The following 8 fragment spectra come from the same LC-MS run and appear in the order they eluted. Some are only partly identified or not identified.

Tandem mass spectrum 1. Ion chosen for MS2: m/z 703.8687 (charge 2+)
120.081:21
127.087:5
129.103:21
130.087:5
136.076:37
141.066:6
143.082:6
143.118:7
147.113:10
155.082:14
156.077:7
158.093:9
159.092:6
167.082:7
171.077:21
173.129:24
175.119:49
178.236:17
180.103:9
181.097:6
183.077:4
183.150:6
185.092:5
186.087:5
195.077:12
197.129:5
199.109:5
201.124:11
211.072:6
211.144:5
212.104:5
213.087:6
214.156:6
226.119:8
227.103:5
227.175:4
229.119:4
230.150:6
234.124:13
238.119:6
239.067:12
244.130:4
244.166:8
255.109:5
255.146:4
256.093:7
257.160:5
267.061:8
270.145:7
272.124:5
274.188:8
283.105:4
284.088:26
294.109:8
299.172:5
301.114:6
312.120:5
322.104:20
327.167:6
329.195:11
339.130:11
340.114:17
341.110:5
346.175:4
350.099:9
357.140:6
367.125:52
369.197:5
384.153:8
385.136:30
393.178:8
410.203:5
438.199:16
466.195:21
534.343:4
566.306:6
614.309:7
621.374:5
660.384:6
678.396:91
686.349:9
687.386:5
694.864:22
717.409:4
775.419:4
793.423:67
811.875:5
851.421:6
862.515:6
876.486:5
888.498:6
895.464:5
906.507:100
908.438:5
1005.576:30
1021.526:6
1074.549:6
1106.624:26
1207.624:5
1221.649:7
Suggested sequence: (+57.02)-QDTVIDGSFIVR
P(correct): 0.75
Runners-up: none of these (0.25)
Matched peaks: immonium F 120.08 | a1 158.09 | int TV-CO 173.13 | y1 175.12 | b1 186.09 | int TV 201.12 | int ID 229.12 | y2-NH3 257.16 | y2 274.19 | b2-H2O 283.11 | b2-NH3 284.09 | b2 301.11 | b3-H2O 384.15 | b3-NH3 385.14 | y4 534.34 | y5 621.37 | y6-H2O 660.38 | y6 678.40 | p-H2O(2+) 694.86 | y7-H2O 775.42 | y7 793.42 | y8-H2O 888.50 | y8 906.51 | y9 1005.58 | y10 1106.62 | y11 1221.65

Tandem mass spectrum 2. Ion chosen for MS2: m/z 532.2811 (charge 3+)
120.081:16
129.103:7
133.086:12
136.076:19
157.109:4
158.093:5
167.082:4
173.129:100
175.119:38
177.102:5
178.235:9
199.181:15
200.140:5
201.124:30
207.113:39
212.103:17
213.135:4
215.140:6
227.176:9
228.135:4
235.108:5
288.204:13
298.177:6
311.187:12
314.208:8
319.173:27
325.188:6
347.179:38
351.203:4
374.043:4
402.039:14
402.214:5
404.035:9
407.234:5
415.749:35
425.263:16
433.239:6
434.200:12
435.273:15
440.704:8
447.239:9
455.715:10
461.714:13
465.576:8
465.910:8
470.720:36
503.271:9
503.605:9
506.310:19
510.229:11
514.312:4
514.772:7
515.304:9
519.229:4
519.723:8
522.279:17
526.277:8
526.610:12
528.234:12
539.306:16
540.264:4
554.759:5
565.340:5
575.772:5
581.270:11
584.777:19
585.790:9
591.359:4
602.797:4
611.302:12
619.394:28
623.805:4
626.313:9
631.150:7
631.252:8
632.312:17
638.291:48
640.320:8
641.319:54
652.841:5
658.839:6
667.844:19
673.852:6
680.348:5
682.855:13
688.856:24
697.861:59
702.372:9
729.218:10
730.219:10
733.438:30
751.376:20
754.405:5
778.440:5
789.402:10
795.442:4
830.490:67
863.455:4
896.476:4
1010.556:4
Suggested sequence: SLILLDLSYNHLR, carrying a calcium ion in place of two protons (+37.947 Da) at an undetermined site
P(correct): 0.90
Runners-up: nothing close
Matched peaks: immonium Y 136.08 | y1-H2O 157.11 | y1-NH3 158.09 | a2 173.13 | y1 175.12 | b2 201.12 | y3(2+) 213.14 | y2 288.20 | b3 314.21 | y3 425.26 | y11(3+) 465.58 | y11(3+) M+1 465.91 | y12(3+) 503.27 | y12(3+) M+1 503.61 | y8-H2O(2+) 519.23 | y8-NH3(2+) 519.72 | y4-NH3 522.28 | p-H2O(3+) 526.28 | p-NH3(3+) 526.61 | y8(2+) 528.23 | y4 539.31 | y9-H2O(2+) 575.77 | y9(2+) 584.78 | y10-H2O(2+) 632.31 | y10(2+) 641.32 | y11-H2O(2+) 688.86 | y11(2+) 697.86 | y5 702.37 | y12(2+) 754.41 | y6 789.40

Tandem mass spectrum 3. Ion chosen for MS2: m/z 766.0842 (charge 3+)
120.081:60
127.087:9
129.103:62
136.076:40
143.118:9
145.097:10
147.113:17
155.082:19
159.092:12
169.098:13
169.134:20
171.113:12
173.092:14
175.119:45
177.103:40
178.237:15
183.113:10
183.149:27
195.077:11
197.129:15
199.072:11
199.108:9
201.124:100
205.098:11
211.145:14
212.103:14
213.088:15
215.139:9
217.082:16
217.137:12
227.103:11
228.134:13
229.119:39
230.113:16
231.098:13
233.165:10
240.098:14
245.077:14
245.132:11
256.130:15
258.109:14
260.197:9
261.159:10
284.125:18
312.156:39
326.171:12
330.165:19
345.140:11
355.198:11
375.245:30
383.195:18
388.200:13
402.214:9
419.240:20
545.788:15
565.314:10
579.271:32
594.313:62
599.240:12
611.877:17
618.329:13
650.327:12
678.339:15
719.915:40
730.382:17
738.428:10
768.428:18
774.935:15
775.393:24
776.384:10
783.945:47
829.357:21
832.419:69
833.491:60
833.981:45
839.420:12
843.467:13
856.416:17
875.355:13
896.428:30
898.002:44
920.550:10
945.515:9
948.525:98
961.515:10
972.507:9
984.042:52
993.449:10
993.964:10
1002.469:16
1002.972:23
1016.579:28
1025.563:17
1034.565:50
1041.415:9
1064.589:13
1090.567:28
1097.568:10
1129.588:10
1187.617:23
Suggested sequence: DLTATEVQSETALLTWR(+6.02)PPR(+6.02)
P(correct): 0.90
Runners-up: nothing close
Share of listed intensity explained: 30%
Matched peaks: immonium W 159.09 | a2 201.12 | b2 229.12 | b3-H2O 312.16 | b3 330.17 | int QSE 345.14 | y3 375.25 | b4-H2O 383.20 | y10(2+) 611.88 | y12(2+) 719.92 | y13-H2O(2+) 774.94 | y13(2+) 783.95 | y15(2+) 898.00 | y7-NH3 920.55 | y16(2+) 948.53 | y17(2+) 984.04 | y18-H2O(2+) 1025.56 | y18(2+) 1034.57

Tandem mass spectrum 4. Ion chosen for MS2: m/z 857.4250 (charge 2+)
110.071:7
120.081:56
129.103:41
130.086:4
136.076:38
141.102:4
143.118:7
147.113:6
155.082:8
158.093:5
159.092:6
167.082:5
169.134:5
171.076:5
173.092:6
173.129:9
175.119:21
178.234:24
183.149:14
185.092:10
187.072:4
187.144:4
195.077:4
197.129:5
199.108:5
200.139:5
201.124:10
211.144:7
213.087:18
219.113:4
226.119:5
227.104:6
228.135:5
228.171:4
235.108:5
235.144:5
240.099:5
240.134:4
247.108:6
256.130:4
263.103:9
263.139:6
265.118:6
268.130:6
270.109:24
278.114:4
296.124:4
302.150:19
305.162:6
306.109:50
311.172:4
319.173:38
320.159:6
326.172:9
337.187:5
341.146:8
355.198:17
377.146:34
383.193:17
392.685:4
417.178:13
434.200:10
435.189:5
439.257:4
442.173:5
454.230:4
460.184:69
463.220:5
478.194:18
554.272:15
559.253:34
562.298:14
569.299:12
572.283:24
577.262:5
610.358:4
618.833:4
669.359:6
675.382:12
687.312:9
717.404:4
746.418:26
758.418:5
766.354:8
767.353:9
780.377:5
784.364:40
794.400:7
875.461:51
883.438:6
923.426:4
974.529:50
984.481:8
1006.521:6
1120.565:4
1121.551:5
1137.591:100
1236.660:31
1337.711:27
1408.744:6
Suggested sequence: (+43.01)-DFATVYVEAIKDSGR
P(correct): 0.80
Runners-up: none of these (0.20)
Matched peaks: immonium F 120.08 | immonium Y 136.08 | int AT-H2O 155.08 | y1-NH3 158.09 | int AT 173.09 | int TV-CO 173.13 | y1 175.12 | int TV 201.12 | int FA 219.11 | int VY-CO 235.14 | int VY 263.14 | a2 278.11 | int FAT-H2O 302.15 | b2 306.11 | y3 319.17 | int FAT 320.16 | b3 377.15 | y4-NH3 417.18 | y4 434.20 | b4-H2O 460.18 | int YVEA 463.22 | b4 478.19 | b5-H2O 559.25 | y5 562.30 | y10(2+) 569.30 | b5 577.26 | y11(2+) 618.83 | y12(2+) 669.36 | y6 675.38 | y7 746.42 | y8 875.46 | y9 974.53 | y10-NH3 1120.57 | y10 1137.59 | y11 1236.66 | y12 1337.71 | y13 1408.74

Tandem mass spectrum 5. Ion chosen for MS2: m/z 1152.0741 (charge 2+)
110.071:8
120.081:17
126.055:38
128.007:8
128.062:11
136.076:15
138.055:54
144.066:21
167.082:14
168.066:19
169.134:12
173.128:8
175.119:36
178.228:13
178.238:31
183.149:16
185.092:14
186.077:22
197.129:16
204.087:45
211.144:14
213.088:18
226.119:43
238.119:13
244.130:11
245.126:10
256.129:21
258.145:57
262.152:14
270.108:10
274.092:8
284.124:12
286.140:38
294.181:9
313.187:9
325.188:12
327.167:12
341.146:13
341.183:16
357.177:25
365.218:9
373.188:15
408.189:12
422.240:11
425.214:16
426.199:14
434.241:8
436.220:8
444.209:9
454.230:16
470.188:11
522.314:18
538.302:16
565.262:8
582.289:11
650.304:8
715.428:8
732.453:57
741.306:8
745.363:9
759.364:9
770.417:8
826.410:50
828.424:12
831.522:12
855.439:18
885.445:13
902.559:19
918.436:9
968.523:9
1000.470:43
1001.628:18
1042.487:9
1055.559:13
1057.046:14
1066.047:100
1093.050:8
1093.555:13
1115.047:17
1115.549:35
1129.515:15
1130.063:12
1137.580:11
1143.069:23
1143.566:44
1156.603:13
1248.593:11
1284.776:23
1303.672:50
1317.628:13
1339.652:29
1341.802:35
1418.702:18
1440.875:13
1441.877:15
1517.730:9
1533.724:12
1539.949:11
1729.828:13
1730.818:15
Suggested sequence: (+43.01)-DLASLGREDFTSLSMVLYSR
P(correct): 0.30
Runners-up: none of these (0.70)
Matched peaks: immonium F 120.08 | immonium Y 136.08 | y1 175.12 | a2 244.13 | y2-NH3 245.13 | int SLG 258.15 | y2 262.15 | y3-NH3 408.19 | y3 425.21 | y4 538.30 | b10-H2O(2+) 565.26 | b6-H2O 582.29 | b14-H2O(2+) 759.36 | y7 855.44 | b8 885.45 | y8 968.52 | b9 1000.47 | y9 1055.56 | p-H2O(2+) 1143.07 | p-NH3(2+) 1143.57 | y10 1156.60 | b11 1248.59 | y11 1303.67 | y12 1418.70 | b14-H2O 1517.73

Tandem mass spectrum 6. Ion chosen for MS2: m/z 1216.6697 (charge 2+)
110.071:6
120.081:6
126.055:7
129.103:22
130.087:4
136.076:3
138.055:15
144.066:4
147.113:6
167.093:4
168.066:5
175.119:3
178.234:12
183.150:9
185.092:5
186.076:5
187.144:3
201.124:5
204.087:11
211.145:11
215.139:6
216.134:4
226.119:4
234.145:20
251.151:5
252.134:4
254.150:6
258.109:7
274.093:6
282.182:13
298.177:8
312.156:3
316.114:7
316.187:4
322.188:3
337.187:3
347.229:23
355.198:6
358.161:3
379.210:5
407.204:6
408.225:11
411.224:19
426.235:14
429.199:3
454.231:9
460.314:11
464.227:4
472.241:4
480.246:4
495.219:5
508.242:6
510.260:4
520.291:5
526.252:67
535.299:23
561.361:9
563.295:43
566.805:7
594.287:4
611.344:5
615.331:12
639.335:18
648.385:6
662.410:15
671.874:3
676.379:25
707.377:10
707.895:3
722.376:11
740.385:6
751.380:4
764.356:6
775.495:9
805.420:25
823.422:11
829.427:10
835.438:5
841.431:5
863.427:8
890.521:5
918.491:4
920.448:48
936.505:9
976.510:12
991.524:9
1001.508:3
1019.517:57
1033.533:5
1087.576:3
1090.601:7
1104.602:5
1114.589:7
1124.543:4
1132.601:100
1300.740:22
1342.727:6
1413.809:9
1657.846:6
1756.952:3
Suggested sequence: (+57.02)-VPTAHLEDVLPLAEDITTILSK
P(correct): 0.65
Runners-up: none of these (0.35)
Matched peaks: immonium H 110.07 | a1 129.10 | y1-NH3 130.09 | y1 147.11 | int LP-CO 183.15 | int IT-CO 187.14 | int LS 201.12 | int LP 211.15 | int IT 215.14 | y2-H2O 216.13 | y2 234.15 | int HL 251.15 | b2 254.15 | int PLA 282.18 | int ITT-H2O 298.18 | int AED 316.11 | int ITT 316.19 | int AHL 322.19 | b3-H2O 337.19 | y3 347.23 | b3 355.20 | int LED 358.16 | int PTAH 407.20 | b4-H2O 408.23 | int PLAE 411.22 | b4 426.24 | int LAED 429.20 | y4 460.31 | int HLED 495.22 | int PTAHL 520.29 | int PLAED 526.25 | a5 535.30 | y5 561.36 | b5 563.30 | b11(2+) 615.33 | int PLAEDI 639.34 | a6 648.39 | y6 662.41 | b12(2+) 671.87 | b6 676.38 | y7 775.50 | b7 805.42 | b15(2+) 829.43 | y8 890.52 | b8 920.45 | a9 991.52 | b9-H2O 1001.51 | b9 1019.52 | y10 1090.60 | a10 1104.60 | b10-H2O 1114.59 | b10 1132.60 | y12 1300.74 | b12 1342.73 | b15 1657.85 | y16 1756.95

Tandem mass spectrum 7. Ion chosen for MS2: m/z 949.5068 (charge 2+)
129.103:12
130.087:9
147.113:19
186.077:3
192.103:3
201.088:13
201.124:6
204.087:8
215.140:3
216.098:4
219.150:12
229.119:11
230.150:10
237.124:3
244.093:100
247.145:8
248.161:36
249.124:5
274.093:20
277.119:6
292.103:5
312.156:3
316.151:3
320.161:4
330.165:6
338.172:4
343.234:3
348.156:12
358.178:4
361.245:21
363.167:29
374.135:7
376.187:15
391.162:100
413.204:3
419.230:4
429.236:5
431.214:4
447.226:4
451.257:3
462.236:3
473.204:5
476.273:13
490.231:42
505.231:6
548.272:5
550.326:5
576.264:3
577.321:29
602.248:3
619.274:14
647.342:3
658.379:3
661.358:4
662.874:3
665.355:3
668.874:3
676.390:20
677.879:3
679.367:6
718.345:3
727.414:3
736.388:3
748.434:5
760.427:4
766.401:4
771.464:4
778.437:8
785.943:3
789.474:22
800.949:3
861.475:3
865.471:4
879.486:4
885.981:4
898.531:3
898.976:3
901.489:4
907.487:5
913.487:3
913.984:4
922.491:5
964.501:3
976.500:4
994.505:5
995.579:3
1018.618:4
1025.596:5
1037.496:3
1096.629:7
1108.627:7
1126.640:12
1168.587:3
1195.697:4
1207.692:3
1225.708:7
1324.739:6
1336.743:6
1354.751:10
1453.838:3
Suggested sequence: KNGGLGHM(+15.99)NIALLSDLTK
P(correct): 0.25
Runners-up: none of these (0.75)
Matched peaks: y1-H2O 129.10 | y1-NH3 130.09 | y1 147.11 | y2-H2O 230.15 | y2 248.16 | y3-H2O 343.23 | y3 361.25 | y4 476.27 | y6-H2O 658.38 | y6 676.39 | y7-H2O 771.46 | y7 789.47

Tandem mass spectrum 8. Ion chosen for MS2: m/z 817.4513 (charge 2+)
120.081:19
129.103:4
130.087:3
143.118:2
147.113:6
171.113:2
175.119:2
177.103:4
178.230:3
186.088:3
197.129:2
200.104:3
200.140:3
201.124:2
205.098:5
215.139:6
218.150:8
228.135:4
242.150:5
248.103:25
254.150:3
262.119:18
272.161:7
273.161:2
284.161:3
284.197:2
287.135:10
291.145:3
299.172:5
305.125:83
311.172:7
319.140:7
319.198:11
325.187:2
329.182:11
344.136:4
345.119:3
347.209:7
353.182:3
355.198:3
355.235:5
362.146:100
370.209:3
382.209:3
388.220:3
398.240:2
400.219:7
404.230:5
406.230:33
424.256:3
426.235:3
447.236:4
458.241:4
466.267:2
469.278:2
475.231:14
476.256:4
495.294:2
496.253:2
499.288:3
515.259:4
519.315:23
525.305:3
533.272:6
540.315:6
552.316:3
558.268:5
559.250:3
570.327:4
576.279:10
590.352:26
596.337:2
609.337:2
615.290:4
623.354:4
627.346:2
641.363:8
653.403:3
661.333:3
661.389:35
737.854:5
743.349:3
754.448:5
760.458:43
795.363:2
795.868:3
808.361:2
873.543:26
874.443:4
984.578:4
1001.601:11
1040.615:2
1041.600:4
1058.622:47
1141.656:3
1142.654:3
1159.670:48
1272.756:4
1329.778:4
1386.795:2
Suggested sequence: (+43.01)-GFGGLTGQIVAALSTAK
P(correct): 0.85
Runners-up: none of these (0.15)
Share of listed intensity explained: 83%
Matched peaks: immonium F 120.08 | y1-H2O 129.10 | y1-NH3 130.09 | int GL-CO 143.12 | y1 147.11 | int GL 171.11 | int FG-CO 177.10 | int GQ 186.09 | int LT-H2O 197.13 | y2-H2O 200.14 | y2-NH3 201.12 | int FG 205.10 | int LT 215.14 | y2 218.15 | int GGL 228.14 | int QI 242.15 | b2 248.10 | int GLT-H2O 254.15 | int FGG 262.12 | int GLT 272.16 | int IVA 284.20 | int TGQ 287.14 | int GQI 299.17 | b3 305.13 | y3 319.20 | int GGLT 329.18 | b4-H2O 344.14 | int IVAA 355.24 | b4 362.15 | y4-H2O 388.22 | int GQIV 398.24 | int LTGQ 400.22 | y4 406.23 | a5 447.24 | b5 475.23 | y5 519.32 | b6-H2O 558.27 | b6 576.28 | y6 590.35 | b7-H2O 615.29 | y7 661.39 | b8-H2O 743.35 | y8 760.46 | y9 873.54 | b9 874.44 | y10-NH3 984.58 | y10 1001.60 | y11-H2O 1040.62 | y11-NH3 1041.60 | y11 1058.62 | y12-H2O 1141.66 | y12-NH3 1142.65 | y12 1159.67 | y13 1272.76 | y14 1329.78 | y15 1386.80

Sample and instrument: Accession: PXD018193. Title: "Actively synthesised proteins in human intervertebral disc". Sample organism: Homo sapiens. The study examines newly synthesised proteins in human intervertebral disc tissue to compare young (scoliosis surgery) and aged degenerated discs. Nucleus pulposus and annulus fibrosus explants were cultured ex vivo with heavy arginine and lysine so that only newly made proteins carry the label. Disc explants cultured 7 days in hypoxia with Arg6/Lys4 SILAC medium; pulverised, GuHCl extraction, ethanol precipitation, TCEP/iodoacetamide, Trypsin/LysC digestion; nanoLC C18 50 cm, Orbitrap Fusion Lumos positive DDA HCD. Digestion of the proteins employed trypsin. Instrument: Orbitrap Fusion Lumos, HCD.